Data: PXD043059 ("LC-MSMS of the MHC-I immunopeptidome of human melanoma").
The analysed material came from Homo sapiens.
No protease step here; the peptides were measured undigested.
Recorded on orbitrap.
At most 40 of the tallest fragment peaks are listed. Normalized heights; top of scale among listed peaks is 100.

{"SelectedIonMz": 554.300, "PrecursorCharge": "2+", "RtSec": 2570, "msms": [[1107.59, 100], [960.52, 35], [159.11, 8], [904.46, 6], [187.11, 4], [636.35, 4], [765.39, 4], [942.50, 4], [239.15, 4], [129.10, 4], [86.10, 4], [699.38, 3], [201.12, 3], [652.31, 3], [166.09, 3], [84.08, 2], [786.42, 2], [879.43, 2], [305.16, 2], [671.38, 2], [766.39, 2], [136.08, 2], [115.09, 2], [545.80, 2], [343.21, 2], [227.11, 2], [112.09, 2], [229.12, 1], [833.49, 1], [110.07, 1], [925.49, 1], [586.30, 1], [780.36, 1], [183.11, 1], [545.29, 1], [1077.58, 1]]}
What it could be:
* SVRENRSLF (firm, 99%)
Modified residues: none
Molecular formula: C47H78N16O15
Monoisotopic mass: 1106.5833 Da
Bond coverage: 5 of 8
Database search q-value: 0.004
Order taken from the database: S1-V2, R6-L8
Fragment annotation: {"parent": 1107.59, "a2": 159.11, "y7-NH3": 904.46, "b2": 187.11, "y5": 636.35, "y6": 765.39, "b8": 942.50, "imm L/I": 86.10, "y1": 166.09, "b3": 343.21, "imm R-NH3": 112.09, "b8-NH3": 925.49, "b5": 586.30, "parent-H2O++": 545.29}